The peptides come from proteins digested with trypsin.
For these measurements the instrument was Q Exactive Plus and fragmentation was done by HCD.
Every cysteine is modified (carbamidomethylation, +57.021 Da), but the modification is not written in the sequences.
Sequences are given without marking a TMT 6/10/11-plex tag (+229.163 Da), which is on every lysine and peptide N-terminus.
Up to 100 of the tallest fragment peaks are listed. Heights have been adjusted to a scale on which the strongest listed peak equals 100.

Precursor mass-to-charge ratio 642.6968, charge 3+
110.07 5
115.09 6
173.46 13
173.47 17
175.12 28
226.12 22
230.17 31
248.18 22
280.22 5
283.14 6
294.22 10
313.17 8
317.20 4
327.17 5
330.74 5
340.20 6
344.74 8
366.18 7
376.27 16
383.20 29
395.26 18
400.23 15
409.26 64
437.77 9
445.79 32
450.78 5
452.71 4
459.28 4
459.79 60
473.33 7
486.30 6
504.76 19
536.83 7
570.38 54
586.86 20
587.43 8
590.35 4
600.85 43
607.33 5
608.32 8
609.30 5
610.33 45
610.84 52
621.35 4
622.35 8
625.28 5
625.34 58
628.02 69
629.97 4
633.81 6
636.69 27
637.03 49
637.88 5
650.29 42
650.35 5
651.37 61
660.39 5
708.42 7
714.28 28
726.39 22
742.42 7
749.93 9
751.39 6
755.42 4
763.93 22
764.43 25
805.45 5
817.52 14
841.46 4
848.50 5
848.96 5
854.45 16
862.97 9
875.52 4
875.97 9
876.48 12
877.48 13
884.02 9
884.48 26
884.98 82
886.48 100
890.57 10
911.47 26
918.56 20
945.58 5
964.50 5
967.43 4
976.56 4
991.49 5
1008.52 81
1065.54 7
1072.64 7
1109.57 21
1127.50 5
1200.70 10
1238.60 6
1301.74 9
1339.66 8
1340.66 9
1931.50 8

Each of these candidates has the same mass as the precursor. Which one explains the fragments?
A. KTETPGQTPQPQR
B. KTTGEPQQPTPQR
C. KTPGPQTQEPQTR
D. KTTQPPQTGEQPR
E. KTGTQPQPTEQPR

Answer: A
Count the b and y ions that match: 27 for A, 16 for B, 7 for C, 10 for D and 9 for E.

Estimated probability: 99%
Fragment annotation: [(1008.52, "y9"), (409.26, "b3^2"), (651.37, "b8^2"), (459.79, "b4^2"), (625.34, "y5"), (637.03, "precursor-17^3"), (600.85, "b7^2"), (230.17, "cleaved tag"), (383.20, "y3-17"), (175.12, "y1"), (636.69, "precursor-18^3"), (911.47, "y8"), (764.43, "b10^2 iso1"), (226.12, "internal PQ"), (763.93, "b10^2"), (726.39, "y6"), (1109.57, "y10"), (918.56, "b4"), (504.76, "y9^2"), (854.45, "y7"), (400.23, "y3"), (817.52, "b3"), (876.48, "b12^2"), (294.22, "b1^2"), (1200.70, "b7"), (890.57, "a4"), (1340.66, "y12 iso1"), (1301.74, "b8"), (1339.66, "y12"), (608.32, "y5-17"), (344.74, "b2^2"), (313.17, "y5^2"), (587.43, "b1"), (536.83, "b6^2"), (1072.64, "b6"), (283.14, "internal PGQ"), (1238.60, "y11"), (327.17, "internal QTP"), (609.30, "internal PGQTPQ"), (991.49, "y9-17"), (450.78, "b4-18^2"), (755.42, "b10-17^2")]